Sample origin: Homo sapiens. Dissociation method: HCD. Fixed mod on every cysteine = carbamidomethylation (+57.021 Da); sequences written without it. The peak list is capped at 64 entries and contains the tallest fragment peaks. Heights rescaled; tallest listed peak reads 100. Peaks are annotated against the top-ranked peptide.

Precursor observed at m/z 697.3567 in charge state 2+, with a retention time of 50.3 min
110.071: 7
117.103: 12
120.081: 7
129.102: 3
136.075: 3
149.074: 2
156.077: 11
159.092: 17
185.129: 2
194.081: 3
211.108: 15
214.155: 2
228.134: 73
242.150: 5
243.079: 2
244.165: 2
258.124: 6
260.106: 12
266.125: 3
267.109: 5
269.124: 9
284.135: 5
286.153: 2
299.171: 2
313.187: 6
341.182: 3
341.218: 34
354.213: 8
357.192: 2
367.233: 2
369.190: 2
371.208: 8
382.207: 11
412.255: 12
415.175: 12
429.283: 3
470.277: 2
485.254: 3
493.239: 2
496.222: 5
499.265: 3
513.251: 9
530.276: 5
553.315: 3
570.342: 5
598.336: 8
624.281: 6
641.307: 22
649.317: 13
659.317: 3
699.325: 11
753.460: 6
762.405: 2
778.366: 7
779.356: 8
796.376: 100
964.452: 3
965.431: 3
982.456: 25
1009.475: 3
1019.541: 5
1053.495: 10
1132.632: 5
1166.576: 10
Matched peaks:
y1 +H: 156.077
y2 +Q: 284.135
y3 +M: 415.175
y6 +GNI: 699.325
y7 +P: 796.376
y8 +W: 982.456
y9 +A: 1053.495
y10 +L: 1166.576
b2 +VQ: 228.134
b3 +L: 341.218
b4 +A: 412.255
b5 +W: 598.336
y2-H2O: 266.125
y2-NH3: 267.109
y7-NH3: 779.356
y8-NH3: 965.431
b2-NH3: 211.108
a5: 570.342
LA internal: 185.129
QL-CO internal: 214.155
QL internal: 242.150
AW internal: 258.124
MQ internal: 260.106
PGN internal: 269.124
QLA internal: 313.187
LAW internal: 371.208
PGNI internal: 382.207
QLAW internal: 499.265
PGNIM internal: 513.251
PGNIMQ internal: 641.307
Imm-H: 110.071
Imm-W: 159.092
Putative IDs:
* VQLAWPGNIMQH 0.99
Modified residues: none
Precursor error: +1.2 ppm
Explained intensity: 78%
Protein: Alpha-N-acetylneuraminate alpha-2,8-sialyltransferase ST8SIA3 (ST8SIA3, O43173)
Precursor neutral mass: 1392.699 Da